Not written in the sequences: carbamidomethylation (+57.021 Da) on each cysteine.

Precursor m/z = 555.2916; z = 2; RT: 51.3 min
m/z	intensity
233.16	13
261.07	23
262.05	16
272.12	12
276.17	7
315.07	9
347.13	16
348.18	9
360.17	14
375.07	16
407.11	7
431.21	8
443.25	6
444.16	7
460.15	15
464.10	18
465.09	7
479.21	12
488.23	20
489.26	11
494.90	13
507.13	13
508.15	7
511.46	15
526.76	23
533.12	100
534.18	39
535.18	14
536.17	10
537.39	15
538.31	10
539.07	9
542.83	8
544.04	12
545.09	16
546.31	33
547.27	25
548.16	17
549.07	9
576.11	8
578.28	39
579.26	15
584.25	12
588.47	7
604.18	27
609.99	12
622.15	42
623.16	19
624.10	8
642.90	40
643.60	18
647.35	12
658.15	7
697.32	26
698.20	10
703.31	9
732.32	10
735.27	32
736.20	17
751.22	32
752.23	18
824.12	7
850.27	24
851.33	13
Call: FGGLLSQMTR 99%
Modified residues: none
Molecular formula: C48H80N14O14S
Calculated monoisotopic mass: 1108.5699 Da
Error: -1.1 ppm
Explained intensity: 26%
Backbone bonds with an ion: 6 of 9
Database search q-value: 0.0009
Precursor neutral mass: 1108.569 Da
Order not fixed by the main ion series: F1-G3, T9-R10
Identified fragments: 622.15 [y5+]; 546.31 [parent-H2O++]; 735.27 [y6+]; 604.18 [y5-H2O+]; 488.23 [b5+]; 623.16 [y5+ iso1]; 736.20 [y6+ iso1]; 375.07 [b4+]; 262.05 [b3+]; 347.13 [a4+]; 535.18 [y4+]; 703.31 [b7+]; 407.11 [y3+]; 444.16 [y8-H2O++]; 276.17 [y2+]

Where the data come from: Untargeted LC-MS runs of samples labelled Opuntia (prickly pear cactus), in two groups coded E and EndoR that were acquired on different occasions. enzyme=trypsin. Fragmentation method: CID. Fragment tolerance: 0.5 m/z.